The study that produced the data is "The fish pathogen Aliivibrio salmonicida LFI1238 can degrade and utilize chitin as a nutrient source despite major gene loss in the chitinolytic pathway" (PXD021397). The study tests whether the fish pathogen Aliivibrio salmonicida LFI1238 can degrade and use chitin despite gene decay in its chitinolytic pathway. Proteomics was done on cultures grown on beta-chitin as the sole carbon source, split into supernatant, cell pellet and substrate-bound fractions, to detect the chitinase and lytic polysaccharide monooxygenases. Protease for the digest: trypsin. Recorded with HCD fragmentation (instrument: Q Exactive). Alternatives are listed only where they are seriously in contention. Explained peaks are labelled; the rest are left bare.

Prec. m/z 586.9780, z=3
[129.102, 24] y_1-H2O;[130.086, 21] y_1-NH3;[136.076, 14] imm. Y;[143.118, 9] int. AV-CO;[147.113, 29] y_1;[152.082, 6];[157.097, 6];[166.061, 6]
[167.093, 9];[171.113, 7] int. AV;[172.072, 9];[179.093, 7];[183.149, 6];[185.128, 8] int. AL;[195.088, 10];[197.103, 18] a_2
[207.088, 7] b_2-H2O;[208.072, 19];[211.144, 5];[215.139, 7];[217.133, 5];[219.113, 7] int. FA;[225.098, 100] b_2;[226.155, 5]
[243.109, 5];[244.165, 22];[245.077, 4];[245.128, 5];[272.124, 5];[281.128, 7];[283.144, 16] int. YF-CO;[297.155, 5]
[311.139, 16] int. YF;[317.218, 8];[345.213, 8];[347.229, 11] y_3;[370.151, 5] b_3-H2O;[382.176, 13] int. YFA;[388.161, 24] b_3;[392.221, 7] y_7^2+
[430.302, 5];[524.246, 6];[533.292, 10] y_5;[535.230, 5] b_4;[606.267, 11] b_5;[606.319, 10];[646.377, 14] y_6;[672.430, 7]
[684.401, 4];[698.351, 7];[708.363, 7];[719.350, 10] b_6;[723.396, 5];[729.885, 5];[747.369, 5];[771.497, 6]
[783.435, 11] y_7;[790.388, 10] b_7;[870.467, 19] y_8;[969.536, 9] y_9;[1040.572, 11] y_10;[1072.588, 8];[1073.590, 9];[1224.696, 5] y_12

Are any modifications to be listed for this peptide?
The answer is no.

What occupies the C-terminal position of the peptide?
It is lysine (K).

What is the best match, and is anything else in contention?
{"SHYFALAVSHLADSIK": "confident"}
Probably mixed in: VGDEVEIIGIK/2 at m/z 586.33, with b_2 157.097, b_3 272.124, y_3 317.218, y_4 430.302, y_6 672.430, y_7 771.497, y_10 1072.588